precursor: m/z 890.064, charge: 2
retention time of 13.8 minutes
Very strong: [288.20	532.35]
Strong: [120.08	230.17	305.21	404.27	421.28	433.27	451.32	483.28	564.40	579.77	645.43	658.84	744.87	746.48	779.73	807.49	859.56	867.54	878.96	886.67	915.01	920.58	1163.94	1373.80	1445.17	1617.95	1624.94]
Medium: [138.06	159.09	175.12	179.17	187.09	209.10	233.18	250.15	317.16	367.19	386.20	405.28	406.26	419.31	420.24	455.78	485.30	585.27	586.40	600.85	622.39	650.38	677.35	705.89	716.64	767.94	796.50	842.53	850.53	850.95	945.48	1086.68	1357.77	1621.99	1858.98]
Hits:
- (+304.21)-QVITLLNELK(+304.21) - near certain, 99%
Explained intensity: 28%; Source protein: 3-ketoacyl-CoA thiolase, peroxisomal (ACAA1, P09110); Order not fixed by the main ion series: none
Labelled peaks: 305.21 is intact tag | 405.28 is a(1) | 433.27 is b(1) | 451.32 is y(1) | 532.35 is b(2) | 564.40 is y(2) | 645.43 is b(3) | 746.48 is b(4) | 807.49 is y(4) | 842.53 is b(5)-NH3 | 859.56 is b(5) | 920.58 is y(5) | 1086.68 is b(7)

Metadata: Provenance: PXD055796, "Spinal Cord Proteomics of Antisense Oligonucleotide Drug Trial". The biological material was derived from Homo sapiens. Conditions of this sample: run type: fraction series; material: spinal cord tissue; extract: high-pH reversed-phase peptide fraction; fraction: 28. The protease here was trypsin. Precursors were fragmented using HCD; instrument: Orbitrap Astral.